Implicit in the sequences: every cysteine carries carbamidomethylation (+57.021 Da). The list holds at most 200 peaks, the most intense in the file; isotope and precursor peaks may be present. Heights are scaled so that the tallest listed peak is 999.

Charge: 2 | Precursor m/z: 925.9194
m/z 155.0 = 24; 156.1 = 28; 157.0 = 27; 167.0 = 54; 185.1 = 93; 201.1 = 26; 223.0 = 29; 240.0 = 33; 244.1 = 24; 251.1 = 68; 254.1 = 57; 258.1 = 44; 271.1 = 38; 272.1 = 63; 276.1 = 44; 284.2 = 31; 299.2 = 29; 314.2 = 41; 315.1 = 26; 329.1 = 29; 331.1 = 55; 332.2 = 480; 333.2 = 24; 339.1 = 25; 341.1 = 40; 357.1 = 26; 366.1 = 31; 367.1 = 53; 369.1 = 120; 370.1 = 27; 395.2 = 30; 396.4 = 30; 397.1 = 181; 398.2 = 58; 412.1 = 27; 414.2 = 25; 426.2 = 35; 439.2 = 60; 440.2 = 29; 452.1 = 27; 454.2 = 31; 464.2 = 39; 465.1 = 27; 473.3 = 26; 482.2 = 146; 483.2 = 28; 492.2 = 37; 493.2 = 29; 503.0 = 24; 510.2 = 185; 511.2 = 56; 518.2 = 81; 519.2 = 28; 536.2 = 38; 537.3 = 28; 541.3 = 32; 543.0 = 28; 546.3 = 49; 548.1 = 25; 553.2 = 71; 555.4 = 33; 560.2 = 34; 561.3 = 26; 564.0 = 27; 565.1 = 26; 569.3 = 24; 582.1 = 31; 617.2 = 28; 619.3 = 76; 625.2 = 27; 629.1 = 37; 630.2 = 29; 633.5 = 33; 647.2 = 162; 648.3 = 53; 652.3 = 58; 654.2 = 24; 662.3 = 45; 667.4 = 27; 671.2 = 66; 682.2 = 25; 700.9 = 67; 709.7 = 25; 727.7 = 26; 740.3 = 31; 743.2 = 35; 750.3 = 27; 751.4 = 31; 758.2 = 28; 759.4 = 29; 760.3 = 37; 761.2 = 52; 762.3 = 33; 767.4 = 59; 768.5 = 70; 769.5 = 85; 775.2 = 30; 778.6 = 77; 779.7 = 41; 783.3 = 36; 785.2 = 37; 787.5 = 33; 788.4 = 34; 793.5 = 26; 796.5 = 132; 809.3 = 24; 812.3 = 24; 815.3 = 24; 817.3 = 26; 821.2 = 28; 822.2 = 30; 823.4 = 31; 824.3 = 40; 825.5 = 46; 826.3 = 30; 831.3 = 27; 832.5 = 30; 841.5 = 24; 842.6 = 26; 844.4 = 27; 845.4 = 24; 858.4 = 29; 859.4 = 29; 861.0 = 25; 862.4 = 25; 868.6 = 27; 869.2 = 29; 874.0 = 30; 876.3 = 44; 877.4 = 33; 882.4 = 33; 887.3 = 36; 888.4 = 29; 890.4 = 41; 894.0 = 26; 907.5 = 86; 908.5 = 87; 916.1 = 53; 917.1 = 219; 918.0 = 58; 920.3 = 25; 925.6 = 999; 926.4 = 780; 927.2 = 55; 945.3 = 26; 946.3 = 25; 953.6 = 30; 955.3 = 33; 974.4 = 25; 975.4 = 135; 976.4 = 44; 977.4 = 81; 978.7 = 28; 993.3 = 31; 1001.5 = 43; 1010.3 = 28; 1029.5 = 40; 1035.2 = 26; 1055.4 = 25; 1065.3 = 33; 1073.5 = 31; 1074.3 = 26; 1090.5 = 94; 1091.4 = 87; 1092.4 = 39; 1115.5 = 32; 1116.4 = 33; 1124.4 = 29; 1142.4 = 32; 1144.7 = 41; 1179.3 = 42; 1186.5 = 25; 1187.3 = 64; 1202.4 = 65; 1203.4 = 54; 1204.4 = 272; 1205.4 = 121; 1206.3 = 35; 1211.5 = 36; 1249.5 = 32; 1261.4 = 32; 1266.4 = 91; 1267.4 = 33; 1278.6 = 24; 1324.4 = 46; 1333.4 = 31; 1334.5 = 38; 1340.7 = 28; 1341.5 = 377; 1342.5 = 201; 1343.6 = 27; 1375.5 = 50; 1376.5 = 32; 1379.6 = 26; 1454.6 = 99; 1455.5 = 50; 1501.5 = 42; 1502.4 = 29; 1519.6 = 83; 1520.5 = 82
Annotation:
- y1, 185.1
- y2, 332.2
- y4, 518.2
- y7, 888.4
- y8, 975.4
- y9, 1090.5
- y10, 1204.4
- y11, 1341.5
- y11^2, 671.2
- y12, 1454.6
- y13^2, 796.5
- b4, 397.1
- b5, 510.2
- b7, 761.2
- b8, 876.3
- b14, 1519.6
- y1-18, 167.0
- y2-18, 314.2
- b5-18, 492.2
- b8-18, 858.4
- b8-17, 859.4
- b9-18, 945.3
- b14-18, 1501.5
- a4, 369.1
- a6, 619.3
- b6 or y5, 647.2
- precursor-18^2, 917.1
- b4 isotope, 398.2
- b5 isotope, 511.2
- y4 isotope, 519.2
- b7 isotope, 762.3
- y8 isotope, 976.4
- y10 isotope, 1205.4
- y11 isotope, 1342.5
- y12 isotope, 1455.5
- b14-18 isotope, 1502.4
- b14 isotope, 1520.5
Proposed sequence: SGDHLHNDSQIEADFR[+10.0083] (99%)
Molecular formula: C70[13C]6H113N21[15N]4O29 | Theoretical neutral mass: 1849.8219 Da | Precursor error: +1.3 ppm | Share of listed intensity explained: 34% | Bonds covered: 10 of 15 | Source protein: DNA topoisomerase 1 (TOP1, P11387) | Residues: 2-17 | Species: Homo sapiens | Neutral mass: 1849.824 Da | Order not shown by the fragments: S1-D3, Q10-E12, A13-D14

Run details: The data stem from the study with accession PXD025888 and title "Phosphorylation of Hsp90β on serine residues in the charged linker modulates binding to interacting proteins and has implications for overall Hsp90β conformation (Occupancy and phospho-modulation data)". The sample comes from Homo sapiens. The instrument used was Orbitrap Fusion. Expect fragment mass errors of up to 0.5 m/z.